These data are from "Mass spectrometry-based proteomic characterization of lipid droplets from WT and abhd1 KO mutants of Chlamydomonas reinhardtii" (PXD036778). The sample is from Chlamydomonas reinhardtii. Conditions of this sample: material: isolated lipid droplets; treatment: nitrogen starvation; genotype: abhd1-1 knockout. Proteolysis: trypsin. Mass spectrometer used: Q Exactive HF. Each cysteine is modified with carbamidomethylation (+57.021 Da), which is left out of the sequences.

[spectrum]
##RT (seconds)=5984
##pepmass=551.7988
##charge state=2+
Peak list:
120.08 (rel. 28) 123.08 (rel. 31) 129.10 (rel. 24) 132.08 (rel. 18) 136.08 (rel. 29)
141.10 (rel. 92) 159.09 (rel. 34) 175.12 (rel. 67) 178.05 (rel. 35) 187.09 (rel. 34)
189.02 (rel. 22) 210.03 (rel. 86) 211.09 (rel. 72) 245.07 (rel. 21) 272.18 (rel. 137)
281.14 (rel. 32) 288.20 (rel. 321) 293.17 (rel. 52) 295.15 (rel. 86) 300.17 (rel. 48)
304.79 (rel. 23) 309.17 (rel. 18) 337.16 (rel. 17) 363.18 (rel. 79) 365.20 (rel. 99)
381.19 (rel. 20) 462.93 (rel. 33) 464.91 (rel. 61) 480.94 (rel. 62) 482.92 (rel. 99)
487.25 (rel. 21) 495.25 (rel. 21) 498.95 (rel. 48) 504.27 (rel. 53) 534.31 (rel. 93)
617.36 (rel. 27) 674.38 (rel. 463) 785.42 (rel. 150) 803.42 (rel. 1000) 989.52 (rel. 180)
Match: LWEGLTDIR
Probability correct: 99%
Modified residues: none
Calculated monoisotopic mass: 1101.5819 Da
Explained intensity: 66%
Backbone bonds with an ion: 7 of 8
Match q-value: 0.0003
Source protein: AB hydrolase-1 domain-containing protein (CHLRE_12g489200v5, A0A2K3D289)
Observed mass: 1101.583 Da
Residues the ladder does not order: T6-D7
Explained peaks: 175.12 (y1) | 288.20 (y2) | 504.27 (y4) | 617.36 (y5) | 674.38 (y6) | 803.42 (y7) | 989.52 (y8) | 495.25 (y8(2+)) | 300.17 (b2) | 487.25 (y4-NH3) | 785.42 (y7-H2O) | 272.18 (a2) | 159.09 (Imm-W)